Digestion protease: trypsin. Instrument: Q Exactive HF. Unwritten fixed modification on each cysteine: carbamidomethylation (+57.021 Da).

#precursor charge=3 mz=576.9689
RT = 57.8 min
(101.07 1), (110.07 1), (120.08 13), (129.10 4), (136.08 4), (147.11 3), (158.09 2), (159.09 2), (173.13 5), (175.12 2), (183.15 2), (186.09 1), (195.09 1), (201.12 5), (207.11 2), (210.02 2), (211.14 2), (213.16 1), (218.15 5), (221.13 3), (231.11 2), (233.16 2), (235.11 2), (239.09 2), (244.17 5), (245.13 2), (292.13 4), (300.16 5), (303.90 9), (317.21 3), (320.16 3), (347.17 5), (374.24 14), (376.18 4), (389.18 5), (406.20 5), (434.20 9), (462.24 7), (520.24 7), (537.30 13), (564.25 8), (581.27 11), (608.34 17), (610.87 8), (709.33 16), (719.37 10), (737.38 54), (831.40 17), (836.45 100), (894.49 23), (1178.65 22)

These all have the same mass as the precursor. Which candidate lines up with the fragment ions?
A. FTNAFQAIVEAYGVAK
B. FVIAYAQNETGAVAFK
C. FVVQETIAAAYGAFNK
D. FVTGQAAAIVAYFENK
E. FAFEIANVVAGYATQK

A fits best.

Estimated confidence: 0.99
Identified fragments:
| m/z | ion |
|---|---|
| 101.07 | Q immonium |
| 120.08 | F immonium |
| 129.10 | y1-H2O |
| 136.08 | Y immonium |
| 147.11 | y1 |
| 158.09 | int(NA-CO) |
| 186.09 | int(NA) |
| 201.12 | y2-NH3 |
| 207.11 | int(AY-CO) |
| 218.15 | y2 |
| 221.13 | a2 |
| 231.11 | b2-H2O |
| 235.11 | int(AY) |
| 292.13 | int(AYG) |
| 300.16 | int(VEA) |
| 317.21 | y3 |
| 320.16 | int(YGV) |
| 347.17 | int(AFQ) |
| 374.24 | y4 |
| 434.20 | b4 |
| 537.30 | y5 |
| 581.27 | b5 |
| 608.34 | y6 |
| 709.33 | b6 |
| 719.37 | y7-H2O |
| 737.38 | y7 |
| 836.45 | y8 |